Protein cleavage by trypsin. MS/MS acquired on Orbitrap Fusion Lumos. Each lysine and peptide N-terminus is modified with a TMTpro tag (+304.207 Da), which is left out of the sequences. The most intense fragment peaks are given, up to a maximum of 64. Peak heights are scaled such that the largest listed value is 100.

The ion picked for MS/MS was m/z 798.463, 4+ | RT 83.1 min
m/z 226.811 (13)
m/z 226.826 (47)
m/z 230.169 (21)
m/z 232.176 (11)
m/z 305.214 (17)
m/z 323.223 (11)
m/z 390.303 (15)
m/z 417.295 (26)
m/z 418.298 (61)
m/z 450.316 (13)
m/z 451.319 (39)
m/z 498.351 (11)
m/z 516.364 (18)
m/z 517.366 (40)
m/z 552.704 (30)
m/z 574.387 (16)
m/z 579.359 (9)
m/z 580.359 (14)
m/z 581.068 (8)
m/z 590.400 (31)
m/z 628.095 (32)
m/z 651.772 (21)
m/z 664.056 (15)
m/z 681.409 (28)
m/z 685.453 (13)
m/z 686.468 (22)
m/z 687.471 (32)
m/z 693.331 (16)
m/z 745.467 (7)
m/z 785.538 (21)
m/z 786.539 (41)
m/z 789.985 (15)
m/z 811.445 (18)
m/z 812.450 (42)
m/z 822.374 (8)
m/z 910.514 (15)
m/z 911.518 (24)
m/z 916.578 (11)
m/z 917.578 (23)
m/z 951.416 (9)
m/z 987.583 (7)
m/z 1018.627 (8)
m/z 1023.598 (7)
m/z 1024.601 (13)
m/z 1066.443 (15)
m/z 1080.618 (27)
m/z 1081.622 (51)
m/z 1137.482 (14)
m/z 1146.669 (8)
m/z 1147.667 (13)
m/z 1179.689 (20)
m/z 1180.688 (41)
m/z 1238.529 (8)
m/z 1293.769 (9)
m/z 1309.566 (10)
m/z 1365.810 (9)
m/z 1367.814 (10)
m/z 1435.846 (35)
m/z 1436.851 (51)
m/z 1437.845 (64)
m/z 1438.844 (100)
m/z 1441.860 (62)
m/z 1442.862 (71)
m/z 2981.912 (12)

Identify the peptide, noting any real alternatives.
LKKPLYILATADEETSMAGAR [99%]

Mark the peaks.
tag ion = 305.214; a1 = 390.303; b1 = 418.298; b5(3+) = 498.351; b6(3+) = 552.704; b7(3+) = 590.400; b8(3+) = 628.095; b9(3+) = 651.772; b10(3+) = 685.453; y7 = 693.331; y8 = 822.374; y9 = 951.416; y10 = 1066.443; y11 = 1137.482; y12 = 1238.529; y13 = 1309.566

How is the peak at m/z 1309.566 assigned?
m/z 1309.566 represents y13, namely the last 13 residues (ATADEETSMAGAR), charge 1+.

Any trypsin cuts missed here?
1 in total, after K2.

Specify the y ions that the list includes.
y7, y8, y9, y10, y11, y12 and y13.